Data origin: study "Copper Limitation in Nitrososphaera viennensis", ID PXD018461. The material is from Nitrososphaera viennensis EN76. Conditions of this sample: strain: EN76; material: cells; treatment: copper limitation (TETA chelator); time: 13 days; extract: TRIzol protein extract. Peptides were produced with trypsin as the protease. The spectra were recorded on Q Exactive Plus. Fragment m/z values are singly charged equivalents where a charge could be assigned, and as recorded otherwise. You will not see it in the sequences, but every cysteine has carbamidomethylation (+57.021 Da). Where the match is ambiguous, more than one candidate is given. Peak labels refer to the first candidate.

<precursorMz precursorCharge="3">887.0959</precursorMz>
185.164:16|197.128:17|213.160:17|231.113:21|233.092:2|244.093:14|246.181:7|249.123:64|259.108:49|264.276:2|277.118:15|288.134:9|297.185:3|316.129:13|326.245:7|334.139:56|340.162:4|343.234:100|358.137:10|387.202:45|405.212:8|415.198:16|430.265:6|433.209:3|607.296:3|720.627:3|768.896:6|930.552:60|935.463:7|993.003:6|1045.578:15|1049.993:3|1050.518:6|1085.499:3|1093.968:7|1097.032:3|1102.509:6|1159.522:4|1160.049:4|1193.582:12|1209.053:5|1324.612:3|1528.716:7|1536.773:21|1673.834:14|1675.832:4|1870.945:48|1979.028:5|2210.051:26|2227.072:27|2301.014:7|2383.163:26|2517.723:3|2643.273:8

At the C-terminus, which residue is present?
That is lysine (K).

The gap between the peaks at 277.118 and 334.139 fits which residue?
The interval measures 57.021 and matches glycine (G), residue mass 57.021.

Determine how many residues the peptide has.
Its length is 23 residues.

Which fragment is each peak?
246.181	y2
343.234	y3
930.552	y8
1045.578	y9
1536.773	y13
1673.834	y14
2227.072	y19
2383.163	y21
277.118	b2
334.139	b3
433.209	b4
2210.051	y19-17
259.108	b2-18
316.129	b3-18
415.198	b4-18
1093.968	b19-17^2
249.123	a2
405.212	a4
197.128	internal PV
244.093	internal QD
358.137	internal QDN

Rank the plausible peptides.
{"EFGVQDNPVHSMCIDGNRFIPVK": "99%"}

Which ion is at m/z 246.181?
mz=246.181; ion=y2; description=the last 2 residues (VK), charge 1+

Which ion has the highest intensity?
The signal at m/z 343.234 corresponds to y3, namely the last 3 residues (PVK), charge 1+.

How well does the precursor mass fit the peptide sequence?
-0.9 ppm, based on a calculated m/z of 887.0967.

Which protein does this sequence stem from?
GTP binding protein (NVIE_013600, A0A060HG46), residues 64 to 86.